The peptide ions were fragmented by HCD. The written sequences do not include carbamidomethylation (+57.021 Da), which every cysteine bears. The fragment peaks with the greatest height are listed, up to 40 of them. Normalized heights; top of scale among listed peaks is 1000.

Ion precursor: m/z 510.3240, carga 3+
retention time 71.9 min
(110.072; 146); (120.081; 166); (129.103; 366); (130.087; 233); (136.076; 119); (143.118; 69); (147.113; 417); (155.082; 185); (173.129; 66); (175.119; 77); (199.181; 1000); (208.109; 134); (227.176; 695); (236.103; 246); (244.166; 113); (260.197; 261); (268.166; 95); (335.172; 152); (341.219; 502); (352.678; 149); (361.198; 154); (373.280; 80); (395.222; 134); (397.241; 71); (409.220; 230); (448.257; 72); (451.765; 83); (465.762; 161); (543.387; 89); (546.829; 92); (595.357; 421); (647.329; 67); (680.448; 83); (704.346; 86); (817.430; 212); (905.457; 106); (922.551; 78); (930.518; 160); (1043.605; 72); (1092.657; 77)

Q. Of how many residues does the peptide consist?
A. 14 amino acid residues.

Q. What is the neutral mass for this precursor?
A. 1527.950 Da, calculated as (m/z − 1.00728) × 3.

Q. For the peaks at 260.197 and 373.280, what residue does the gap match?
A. A difference of 113.083 is observed; it matches leucine or isoleucine (L/I), residue mass 113.084.

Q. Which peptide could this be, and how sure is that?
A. LLLPGLNQHGIILK
Reliability: 0.99

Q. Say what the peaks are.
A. 110.072: Imm-H; 129.103: y1-H2O; 130.087: y1-NH3; 147.113: y1; 155.082: int PG; 199.181: a2; 227.176: b2; 260.197: y2; 268.166: int LPG; 373.280: y3; 397.241: y11+++; 543.387: y5; 546.829: y10++; 595.357: y11++; 647.329: int PGLNQH; 680.448: y6; 922.551: y8; 1043.605: b10; 1092.657: y10